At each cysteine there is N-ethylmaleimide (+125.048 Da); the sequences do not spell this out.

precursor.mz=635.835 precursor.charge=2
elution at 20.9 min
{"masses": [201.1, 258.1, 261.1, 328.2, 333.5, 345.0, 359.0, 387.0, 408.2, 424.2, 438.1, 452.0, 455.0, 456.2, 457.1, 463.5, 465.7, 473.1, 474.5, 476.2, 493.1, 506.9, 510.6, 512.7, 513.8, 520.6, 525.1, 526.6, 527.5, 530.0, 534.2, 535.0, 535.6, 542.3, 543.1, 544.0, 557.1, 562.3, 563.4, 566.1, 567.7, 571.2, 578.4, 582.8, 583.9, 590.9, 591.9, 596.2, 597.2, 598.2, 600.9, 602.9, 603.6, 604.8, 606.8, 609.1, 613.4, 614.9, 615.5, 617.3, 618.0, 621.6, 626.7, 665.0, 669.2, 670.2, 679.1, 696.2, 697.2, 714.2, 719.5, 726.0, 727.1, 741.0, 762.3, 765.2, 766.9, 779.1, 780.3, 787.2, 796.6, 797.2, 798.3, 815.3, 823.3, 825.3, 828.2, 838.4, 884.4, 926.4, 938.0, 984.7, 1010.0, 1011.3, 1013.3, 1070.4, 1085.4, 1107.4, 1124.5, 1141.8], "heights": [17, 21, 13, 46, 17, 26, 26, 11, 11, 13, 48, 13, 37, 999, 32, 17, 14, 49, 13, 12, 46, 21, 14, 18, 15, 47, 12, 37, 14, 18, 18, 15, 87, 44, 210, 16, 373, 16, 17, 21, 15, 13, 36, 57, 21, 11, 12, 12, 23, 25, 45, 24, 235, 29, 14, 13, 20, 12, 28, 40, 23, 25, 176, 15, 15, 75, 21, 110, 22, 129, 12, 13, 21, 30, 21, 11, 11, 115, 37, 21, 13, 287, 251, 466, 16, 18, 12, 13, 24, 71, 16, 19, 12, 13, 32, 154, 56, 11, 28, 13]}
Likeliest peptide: SLGSQGAITPPDK [0.99]
Calculated monoisotopic mass: 1269.6565 Da; Backbone bonds with an ion: 9 of 12; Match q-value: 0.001; Neutral mass: 1269.655 Da; Specificity: one end was not made by the enzyme
Labelled peaks: [(359.0, "y3"), (456.2, "y4"), (557.1, "y5"), (670.2, "y6"), (926.4, "y9"), (1013.3, "y10"), (1070.4, "y11"), (535.6, "y11++"), (258.1, "b3"), (345.0, "b4"), (473.1, "b5"), (714.2, "b8"), (815.3, "b9"), (1124.5, "b12"), (438.1, "y4-H2O"), (780.3, "y8-H2O"), (696.2, "b8-H2O"), (797.2, "b9-H2O"), (626.7, "p-H2O++"), (457.1, "y4 M+1")]

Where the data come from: Proteins were digested with trypsin. How were the spectra acquired? On Orbitrap Fusion Lumos, using CID. Expect fragment mass errors of up to 0.5 m/z.